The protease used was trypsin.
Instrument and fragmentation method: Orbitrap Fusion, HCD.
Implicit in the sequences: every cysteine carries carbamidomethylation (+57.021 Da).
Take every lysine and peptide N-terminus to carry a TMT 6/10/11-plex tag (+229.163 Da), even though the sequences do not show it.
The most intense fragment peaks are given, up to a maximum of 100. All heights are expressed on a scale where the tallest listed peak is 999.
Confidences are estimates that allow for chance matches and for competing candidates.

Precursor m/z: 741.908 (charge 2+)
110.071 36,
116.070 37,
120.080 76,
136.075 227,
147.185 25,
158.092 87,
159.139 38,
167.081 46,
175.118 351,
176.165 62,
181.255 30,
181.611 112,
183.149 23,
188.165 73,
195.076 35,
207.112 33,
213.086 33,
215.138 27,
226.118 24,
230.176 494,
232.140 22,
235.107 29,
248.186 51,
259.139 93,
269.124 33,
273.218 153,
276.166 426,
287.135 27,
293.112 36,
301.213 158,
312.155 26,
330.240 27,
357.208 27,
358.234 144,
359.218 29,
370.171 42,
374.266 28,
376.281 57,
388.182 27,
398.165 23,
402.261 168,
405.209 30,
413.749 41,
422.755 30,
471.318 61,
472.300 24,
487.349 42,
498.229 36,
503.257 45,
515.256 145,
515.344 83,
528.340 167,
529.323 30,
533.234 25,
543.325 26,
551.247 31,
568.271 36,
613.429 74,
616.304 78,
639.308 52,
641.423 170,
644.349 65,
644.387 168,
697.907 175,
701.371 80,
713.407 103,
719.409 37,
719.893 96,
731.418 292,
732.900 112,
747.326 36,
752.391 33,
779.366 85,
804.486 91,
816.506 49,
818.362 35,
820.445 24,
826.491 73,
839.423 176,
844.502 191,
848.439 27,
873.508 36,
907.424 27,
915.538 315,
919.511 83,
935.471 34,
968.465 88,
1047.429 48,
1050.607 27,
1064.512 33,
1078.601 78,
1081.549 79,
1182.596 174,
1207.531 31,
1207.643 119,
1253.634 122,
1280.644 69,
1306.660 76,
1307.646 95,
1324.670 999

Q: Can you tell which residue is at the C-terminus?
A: Arginine, symbol R.

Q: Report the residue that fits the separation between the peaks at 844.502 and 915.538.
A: Here the gap is 71.036, a match for alanine (A) with its residue mass of 71.037.

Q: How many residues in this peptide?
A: 11 residues in total.

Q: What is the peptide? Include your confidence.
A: ATLESIAYQ(deam)TR
Reliability: 0.99
Also possible: -

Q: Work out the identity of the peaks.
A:
  136.075 immonium Y
  158.092 y1-NH3
  175.118 y1
  207.112 internal AY-CO
  215.138 internal TL
  235.107 internal AY
  259.139 y2-NH3
  276.166 y2
  293.112 internal YQ(deam)
  301.213 b1
  374.266 a2
  388.182 y3-NH3
  402.261 b2
  405.209 y3
  487.349 a3
  515.344 b3
  551.247 y4-NH3
  568.271 y4
  639.308 y5
  644.387 b4
  713.407 b5-H2O
  731.418 b5
  732.900 p-H2O(2+)
  752.391 y6
  816.506 a6
  826.491 b6-H2O
  839.423 y7
  844.502 b6
  915.538 b7
  968.465 y8
  1050.607 a8
  1064.512 y9-NH3
  1078.601 b8
  1081.549 y9
  1182.596 y10
  1207.643 b9

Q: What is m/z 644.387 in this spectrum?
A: The m/z 644.387 peak is b4, meaning the first 4 residues (ATLE), charge 1+.

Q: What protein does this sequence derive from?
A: Glycerol kinase (glpK, P0A6F4), residues 380 to 390.